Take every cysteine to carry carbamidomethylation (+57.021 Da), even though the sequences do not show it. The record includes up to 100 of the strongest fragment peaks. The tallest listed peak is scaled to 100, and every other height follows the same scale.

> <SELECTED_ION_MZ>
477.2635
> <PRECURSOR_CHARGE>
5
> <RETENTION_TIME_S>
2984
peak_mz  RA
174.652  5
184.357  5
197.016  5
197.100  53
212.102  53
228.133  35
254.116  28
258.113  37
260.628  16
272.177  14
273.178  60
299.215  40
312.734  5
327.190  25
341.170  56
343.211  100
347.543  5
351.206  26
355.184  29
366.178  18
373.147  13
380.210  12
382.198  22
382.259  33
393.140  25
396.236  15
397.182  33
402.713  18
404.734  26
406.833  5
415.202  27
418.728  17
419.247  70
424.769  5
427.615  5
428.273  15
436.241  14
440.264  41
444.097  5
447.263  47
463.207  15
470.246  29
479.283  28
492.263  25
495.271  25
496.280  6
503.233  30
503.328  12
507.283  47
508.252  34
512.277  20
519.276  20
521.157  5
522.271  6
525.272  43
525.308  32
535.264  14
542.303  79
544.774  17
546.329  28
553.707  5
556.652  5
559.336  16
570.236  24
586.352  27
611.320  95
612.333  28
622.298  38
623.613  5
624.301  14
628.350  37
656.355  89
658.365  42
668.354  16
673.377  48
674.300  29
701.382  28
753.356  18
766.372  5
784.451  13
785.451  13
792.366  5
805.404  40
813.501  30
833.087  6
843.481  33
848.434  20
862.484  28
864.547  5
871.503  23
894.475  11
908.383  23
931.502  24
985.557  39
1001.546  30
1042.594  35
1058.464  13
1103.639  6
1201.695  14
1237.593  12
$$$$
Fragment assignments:
272.177 y(2)
343.211 y(3)
440.264 y(4)
542.303 b(5)
656.355 b(6)
784.451 b(7)
436.241 b(8) 2+
525.272 b(5)-NH3
785.451 b(7) 13C
Possible peptides:
#1 KRAADNKSLGQFNLDGINPAPR (confidence 90%)
Elemental formula: C102H168N34O32; Calculated mass: 2381.2564 Da; Intensity explained: 16%; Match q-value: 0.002; Observed mass: 2381.281 Da

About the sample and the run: The protease used was trypsin.